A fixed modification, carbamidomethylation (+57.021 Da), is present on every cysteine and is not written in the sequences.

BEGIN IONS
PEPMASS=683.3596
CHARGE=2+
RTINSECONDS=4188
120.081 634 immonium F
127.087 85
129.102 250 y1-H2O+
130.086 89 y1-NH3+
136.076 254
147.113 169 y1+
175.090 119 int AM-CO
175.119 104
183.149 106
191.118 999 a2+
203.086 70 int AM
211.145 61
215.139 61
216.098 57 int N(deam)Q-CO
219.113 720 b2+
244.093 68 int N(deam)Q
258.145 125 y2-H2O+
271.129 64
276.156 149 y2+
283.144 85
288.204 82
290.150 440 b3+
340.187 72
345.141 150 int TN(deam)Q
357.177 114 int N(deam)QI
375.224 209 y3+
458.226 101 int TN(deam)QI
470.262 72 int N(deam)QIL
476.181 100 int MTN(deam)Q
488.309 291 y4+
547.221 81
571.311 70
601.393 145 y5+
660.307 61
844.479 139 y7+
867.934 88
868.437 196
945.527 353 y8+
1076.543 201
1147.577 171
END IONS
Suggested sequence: AFAMTN(deam)QILVEK
Assignment confidence: 55%
Lower-ranked matches: AFAMTNQ(deam)ILVEK - 40%
Protein match: Carbamoyl-phosphate synthase [ammonia], mitochondrial (CPS1, P31327); Species: Homo sapiens

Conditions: The analysed material came from Homo sapiens. Sample conditions: clinical group: histologically normal; time: fetal; material: liver; extract: basic reversed-phase peptide fractionation; method: basic reversed-phase fractionation, LTQ Orbitrap Elite; fraction: 16. Digest: trypsin. Fragmentation by HCD.